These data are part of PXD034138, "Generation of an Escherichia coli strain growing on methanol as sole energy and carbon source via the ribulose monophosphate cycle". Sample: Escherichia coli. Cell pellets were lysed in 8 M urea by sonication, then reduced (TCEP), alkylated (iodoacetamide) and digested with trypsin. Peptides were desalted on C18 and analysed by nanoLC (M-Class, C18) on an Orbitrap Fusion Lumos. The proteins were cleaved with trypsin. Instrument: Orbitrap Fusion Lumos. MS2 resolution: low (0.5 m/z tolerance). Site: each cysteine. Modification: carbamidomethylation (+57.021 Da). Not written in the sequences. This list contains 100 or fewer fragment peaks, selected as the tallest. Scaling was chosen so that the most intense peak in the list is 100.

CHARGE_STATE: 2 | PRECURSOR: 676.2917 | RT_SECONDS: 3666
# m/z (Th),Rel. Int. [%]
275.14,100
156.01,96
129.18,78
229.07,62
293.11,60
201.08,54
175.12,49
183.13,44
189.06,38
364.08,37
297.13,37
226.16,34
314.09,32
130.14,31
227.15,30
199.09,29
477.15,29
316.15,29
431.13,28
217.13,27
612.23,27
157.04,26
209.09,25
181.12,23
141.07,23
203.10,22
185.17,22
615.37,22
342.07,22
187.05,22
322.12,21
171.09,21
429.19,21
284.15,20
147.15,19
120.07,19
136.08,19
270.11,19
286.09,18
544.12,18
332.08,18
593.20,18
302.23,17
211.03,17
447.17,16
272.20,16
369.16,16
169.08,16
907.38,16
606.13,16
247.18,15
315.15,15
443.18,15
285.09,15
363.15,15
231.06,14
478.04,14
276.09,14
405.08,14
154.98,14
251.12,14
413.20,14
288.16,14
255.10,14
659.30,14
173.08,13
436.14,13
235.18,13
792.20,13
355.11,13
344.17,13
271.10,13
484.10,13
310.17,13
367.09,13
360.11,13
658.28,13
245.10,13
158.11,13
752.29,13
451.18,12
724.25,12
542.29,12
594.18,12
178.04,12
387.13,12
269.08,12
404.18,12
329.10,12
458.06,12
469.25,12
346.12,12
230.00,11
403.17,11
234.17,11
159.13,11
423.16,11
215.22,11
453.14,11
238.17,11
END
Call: LDSEDDAELAHH (prob. 99%)
Formula: C55H82N16O24 | Calculated monoisotopic mass: 1350.5688 Da | Error: +0.0 ppm | Protein match: L-cystine transporter TcyP (tcyP, P77529) | Species: Escherichia coli | Precursor neutral mass: 1350.569 Da | Specificity: one end was not made by the enzyme
Assignments: {"156.01": "y1", "201.08": "a2", "211.03": "b2-H2O", "229.07": "b2", "275.14": "y2-H2O", "288.16": "a3", "293.11": "y2", "316.15": "b3", "346.12": "y3-H2O", "364.08": "y3", "477.15": "y4", "659.30": "y6-H2O", "907.38": "y8"}